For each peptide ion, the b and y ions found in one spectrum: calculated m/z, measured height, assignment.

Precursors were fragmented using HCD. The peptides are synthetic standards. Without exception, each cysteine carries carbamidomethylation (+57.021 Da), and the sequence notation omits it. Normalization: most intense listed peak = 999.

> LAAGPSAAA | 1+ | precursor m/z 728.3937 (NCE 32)
    161.0921,70 = y2
    185.1284,160 = b2
    232.1292,80 = y3
    256.1656,110 = b3
    313.1870,140 = b4
    319.1612,70 = y4
    416.2140,999 = y5
    473.2354,390 = y6
    497.2718,250 = b6
    544.2725,240 = y7
    568.3090,350 = b7
    615.3097,60 = y8
    639.3461,150 = b8

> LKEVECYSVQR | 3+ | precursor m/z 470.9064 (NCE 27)
    175.1190,70 = y1
    201.6266,20 = y3²⁺
    242.1863,50 = b2
    245.1426,30 = y4²⁺
    300.1736,30 = b5²⁺
    303.1775,250 = y2
    326.6743,40 = y5²⁺
    371.2289,40 = b3
    380.1889,70 = b6²⁺
    402.2459,350 = y3
    406.6896,60 = y6²⁺
    470.2973,50 = b4
    489.2780,999 = y4
    505.2366,30 = b8²⁺
    599.3399,90 = b5
    649.3139,100 = y10²⁺
    652.3413,340 = y5
    759.3705,170 = b6
    812.3719,60 = y6
    922.4339,30 = b7
    941.4146,10 = y7
    1009.4659,10 = b8

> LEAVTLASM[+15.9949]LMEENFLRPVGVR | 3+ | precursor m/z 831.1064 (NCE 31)
    175.1190,183 = y1
    243.1339,924 = b2
    314.1711,999 = b3
    331.2088,32 = y3
    413.2395,75 = b4
    472.2954,64 = y8²⁺
    514.2871,64 = b5
    527.3300,161 = y5
    529.3169,86 = y9²⁺
    593.8382,107 = y10²⁺
    658.3595,97 = y11²⁺
    723.8798,150 = y12²⁺
    780.4218,183 = y13²⁺
    853.9395,86 = y14²⁺
    897.4555,451 = y15²⁺
    932.9741,655 = y16²⁺
    989.5161,387 = y17²⁺
    1040.0399,698 = y18²⁺
    1089.5741,172 = y19²⁺
    1125.0927,365 = y20²⁺
    1189.6140,64 = y21²⁺

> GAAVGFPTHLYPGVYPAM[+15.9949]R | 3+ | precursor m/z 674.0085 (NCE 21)
    129.0659,80 = b2
    200.1030,450 = b3
    245.6257,60 = y4²⁺
    299.1714,280 = b4
    327.1574,70 = y5²⁺
    356.1928,70 = b5
    453.7287,789 = y8²⁺
    476.2560,40 = b10²⁺
    490.2442,220 = y4
    503.2613,90 = b6
    535.2604,40 = y9²⁺
    557.7877,100 = b11²⁺
    606.3140,30 = b12²⁺
    634.8248,30 = b13²⁺
    653.3076,150 = y5
    660.3319,20 = y11²⁺
    684.3589,80 = b14²⁺
    752.3760,30 = y6
    759.3821,330 = y13²⁺
    765.8906,30 = b15²⁺
    809.3975,50 = y7
    832.9163,200 = y14²⁺
    861.4271,999 = y15²⁺
    906.4502,250 = y8
    910.9612,160 = y16²⁺
    946.4798,60 = y17²⁺
    951.5047,40 = b10
    1069.5135,30 = y9
    1114.5680,160 = b11
    1367.7107,20 = b14

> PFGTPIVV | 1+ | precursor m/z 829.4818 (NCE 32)
    217.1547,270 = y2
    245.1284,350 = b2
    302.1499,380 = b3
    330.2387,30 = y3
    403.1976,999 = b4
    427.2915,889 = y4
    500.2504,250 = b5
    528.3392,40 = y5
    613.3344,350 = b6
    712.4028,230 = b7

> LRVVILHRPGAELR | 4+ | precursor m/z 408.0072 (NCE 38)
    175.1190,639 = y1
    270.1924,619 = b2
    288.2030,759 = y2
    312.5105,140 = y8³⁺
    321.6821,30 = y6²⁺
    350.2052,20 = y9³⁺
    369.2609,589 = b3
    399.7327,210 = y7²⁺
    417.2456,50 = y3
    468.2621,899 = y8²⁺
    468.3293,999 = b4
    488.2827,30 = y4
    505.9792,10 = y13³⁺
    524.8041,679 = y9²⁺
    545.3042,80 = y5
    581.3462,80 = y10²⁺
    642.3569,959 = y6
    694.4974,40 = b6
    798.4581,10 = y7